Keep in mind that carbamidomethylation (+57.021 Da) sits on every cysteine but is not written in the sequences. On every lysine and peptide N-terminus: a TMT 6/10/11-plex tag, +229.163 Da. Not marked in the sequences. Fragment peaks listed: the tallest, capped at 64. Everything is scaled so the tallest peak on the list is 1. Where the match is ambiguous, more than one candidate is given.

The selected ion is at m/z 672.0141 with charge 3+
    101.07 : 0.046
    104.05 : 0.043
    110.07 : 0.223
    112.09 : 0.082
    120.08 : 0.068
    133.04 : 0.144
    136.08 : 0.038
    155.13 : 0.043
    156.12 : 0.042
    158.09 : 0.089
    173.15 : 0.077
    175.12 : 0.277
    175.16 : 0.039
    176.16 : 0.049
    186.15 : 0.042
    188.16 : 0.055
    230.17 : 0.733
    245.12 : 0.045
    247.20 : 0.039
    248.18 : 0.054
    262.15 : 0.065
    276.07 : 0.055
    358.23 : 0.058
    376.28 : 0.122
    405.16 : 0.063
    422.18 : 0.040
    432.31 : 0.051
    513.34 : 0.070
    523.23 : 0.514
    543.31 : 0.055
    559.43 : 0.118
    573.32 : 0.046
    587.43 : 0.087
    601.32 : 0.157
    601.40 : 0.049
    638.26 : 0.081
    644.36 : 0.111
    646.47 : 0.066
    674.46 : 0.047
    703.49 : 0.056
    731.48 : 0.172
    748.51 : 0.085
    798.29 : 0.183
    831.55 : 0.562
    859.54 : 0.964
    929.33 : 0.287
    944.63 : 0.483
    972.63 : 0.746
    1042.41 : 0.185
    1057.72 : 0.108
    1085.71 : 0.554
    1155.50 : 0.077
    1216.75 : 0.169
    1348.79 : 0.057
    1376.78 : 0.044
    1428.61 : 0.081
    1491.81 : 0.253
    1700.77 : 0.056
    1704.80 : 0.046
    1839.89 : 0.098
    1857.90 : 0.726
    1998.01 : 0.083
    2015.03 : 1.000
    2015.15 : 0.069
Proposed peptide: KSGQLLMCDTCSR (99%)
Modifications: only the fixed ones; Elemental formula: C76[13C]8H146N22[15N]2O26S3; Calculated monoisotopic mass: 2013.0211 Da; Mass error: -0.3 ppm; Measured neutral mass: 2013.020 Da
Marked peaks:
101.07,imm(Q)
104.05,imm(M)
112.09,imm(R-NH3)
133.04,imm(C(cam))
158.09,y1-NH3
175.12,y1
230.17,intact tag
245.12,y2-NH3
262.15,y2
276.07,CD internal
405.16,y3-NH3
422.18,y3
523.23,y4
559.43,a1
587.43,b1
638.26,y5
646.47,a2
674.46,b2
703.49,a3
731.48,b3
798.29,y6
831.55,a4
859.54,b4
929.33,y7
944.63,a5
972.63,b5
1042.41,y8
1057.72,a6
1085.71,b6
1155.50,y9
1216.75,b7
1348.79,a8
1376.78,b8
1491.81,b9

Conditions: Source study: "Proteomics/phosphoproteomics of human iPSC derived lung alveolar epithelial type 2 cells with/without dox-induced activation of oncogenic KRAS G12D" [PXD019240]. The sample analysed here came from Homo sapiens. Digestion enzyme: trypsin. Instrument = Q Exactive HF-X. The peak lists were processed by MaxQuant, which moves fragments of known charge to their 1+ m/z.